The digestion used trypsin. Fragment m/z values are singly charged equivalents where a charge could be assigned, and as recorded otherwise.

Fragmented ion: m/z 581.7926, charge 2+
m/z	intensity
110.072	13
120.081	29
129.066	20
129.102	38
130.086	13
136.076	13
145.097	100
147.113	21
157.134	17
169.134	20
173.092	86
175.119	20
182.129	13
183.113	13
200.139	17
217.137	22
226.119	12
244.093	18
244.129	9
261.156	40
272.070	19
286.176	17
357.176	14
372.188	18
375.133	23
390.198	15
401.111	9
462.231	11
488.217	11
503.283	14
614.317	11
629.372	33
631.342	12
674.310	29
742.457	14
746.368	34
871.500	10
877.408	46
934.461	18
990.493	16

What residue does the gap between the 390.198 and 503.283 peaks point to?
With a residue mass of 113.084, leucine or isoleucine (L/I) matches the gap of 113.085.

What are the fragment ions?
y1-H2O = 129.10, y1-NH3 = 130.09, a2 = 145.10, y1 = 147.11, b2 = 173.09, int(DQ) = 244.09, y2-NH3 = 244.13, y2 = 261.16, b3 = 286.18, int(DQL) = 357.18, y3-H2O = 372.19, int(MDQ) = 375.13, y3 = 390.20, int(IMDQ) = 488.22, y4 = 503.28, y5-NH3 = 614.32, y5 = 631.34, y6 = 746.37, y7 = 877.41, y8 = 990.49

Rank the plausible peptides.
TAIMDQLENK
Estimated confidence: high

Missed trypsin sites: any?
None present.

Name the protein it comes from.
Exocyst complex component 5 (LOC118275830, A0A9R0DE52, Spodoptera frugiperda), residues 546 to 555.

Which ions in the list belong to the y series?
y1, y2, y3, y4, y5, y6, y7 and y8.